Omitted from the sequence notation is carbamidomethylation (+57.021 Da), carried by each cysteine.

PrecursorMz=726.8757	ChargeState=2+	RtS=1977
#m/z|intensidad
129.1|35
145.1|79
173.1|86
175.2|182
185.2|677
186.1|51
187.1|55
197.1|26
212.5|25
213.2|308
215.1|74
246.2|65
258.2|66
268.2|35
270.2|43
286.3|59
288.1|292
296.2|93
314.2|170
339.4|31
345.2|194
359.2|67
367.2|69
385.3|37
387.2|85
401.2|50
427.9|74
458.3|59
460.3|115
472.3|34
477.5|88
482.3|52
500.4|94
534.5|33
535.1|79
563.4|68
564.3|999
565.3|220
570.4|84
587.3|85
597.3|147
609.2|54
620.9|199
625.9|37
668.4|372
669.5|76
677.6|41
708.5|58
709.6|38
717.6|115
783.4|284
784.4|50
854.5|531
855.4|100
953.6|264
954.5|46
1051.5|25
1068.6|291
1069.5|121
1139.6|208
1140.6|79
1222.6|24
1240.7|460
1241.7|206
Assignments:
185.2,a(2)
854.5,y(8)
1240.7,y(12)
668.4,y(6)
213.2,b(2)
1068.6,y(10)
783.4,y(7)
953.6,y(9)
1139.6,y(11)
1241.7,y(12) M+1
620.9,y(12)^2
345.2,y(3)
175.2,y(1)
314.2,b(3)
597.3,y(5)
1069.5,y(10) M+1
460.3,y(4)
855.4,y(8) M+1
500.4,b(5)
296.2,b(3)-H2O
477.5,y(9)^2
570.4,y(11)^2
1140.6,y(11) M+1
669.5,y(6) M+1
427.9,y(8)^2
367.2,b(4)-H2O
246.2,y(2)
286.3,a(3)
482.3,b(5)-H2O
784.4,y(7) M+1
954.5,y(9) M+1
677.6,y(13)^2
385.3,b(4)
472.3,a(5)
1051.5,y(10)-NH3
1222.6,y(12)-H2O
Possible sequences:
* VITADVADAHDVAR - very high, 99%
Modifications: none | Error: -0.0 ppm | Explained intensity: 67% | Backbone bonds with an ion: 13 of 13 | Protein match: Polyketide synthase (pks, Q3L885) | Residues: 1239-1252 | Taxon: Mycolicibacterium smegmatis | Measured neutral mass: 1451.737 Da

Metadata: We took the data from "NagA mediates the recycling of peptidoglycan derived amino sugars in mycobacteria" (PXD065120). Material from Mycolicibacterium smegmatis was analysed. Conditions of this sample: material: whole cells; medium: Middlebrook 7H9; time: mid-exponential phase (OD600 0.8); genotype: wild type. For digestion, trypsin was used. Spectra from Orbitrap Fusion. Fragment masses are of low resolution, good to about 0.5 m/z.